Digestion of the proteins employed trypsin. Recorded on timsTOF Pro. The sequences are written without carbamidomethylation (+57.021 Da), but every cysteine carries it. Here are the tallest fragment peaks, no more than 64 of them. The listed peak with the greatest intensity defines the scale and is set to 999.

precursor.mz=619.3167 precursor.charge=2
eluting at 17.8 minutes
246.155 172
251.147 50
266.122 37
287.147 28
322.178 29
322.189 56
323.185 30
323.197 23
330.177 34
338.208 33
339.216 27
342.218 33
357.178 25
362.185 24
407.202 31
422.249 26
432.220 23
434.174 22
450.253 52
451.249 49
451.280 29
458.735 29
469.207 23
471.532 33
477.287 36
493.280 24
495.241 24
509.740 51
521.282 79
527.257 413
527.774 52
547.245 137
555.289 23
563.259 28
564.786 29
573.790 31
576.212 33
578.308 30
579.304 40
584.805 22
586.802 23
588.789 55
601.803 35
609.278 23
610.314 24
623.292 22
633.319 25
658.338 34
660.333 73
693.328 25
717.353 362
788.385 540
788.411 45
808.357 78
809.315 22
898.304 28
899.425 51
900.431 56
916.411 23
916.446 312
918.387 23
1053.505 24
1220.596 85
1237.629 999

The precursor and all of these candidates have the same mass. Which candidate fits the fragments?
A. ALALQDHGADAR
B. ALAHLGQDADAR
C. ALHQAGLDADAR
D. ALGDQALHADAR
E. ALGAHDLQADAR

Select C (ALHQAGLDADAR). Matching b and y ions: 4 for A, 5 for B, 14 for C, 5 for D and 6 for E.

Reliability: 99%
Assigned peaks:
mz,ion
246.155,y2
432.220,y4
547.245,y5
660.333,y6
717.353,y7
788.385,y8
916.446,y9
458.735,y9++
1053.505,y10
527.257,y10++
322.189,b3
450.253,b4
521.282,b5
578.308,b6
899.425,y9-NH3
788.411,b8-H2O
422.249,a4
610.314,parent-H2O++
1237.629,parent
357.178,int(AGLD)
900.431,y9-NH3 iso1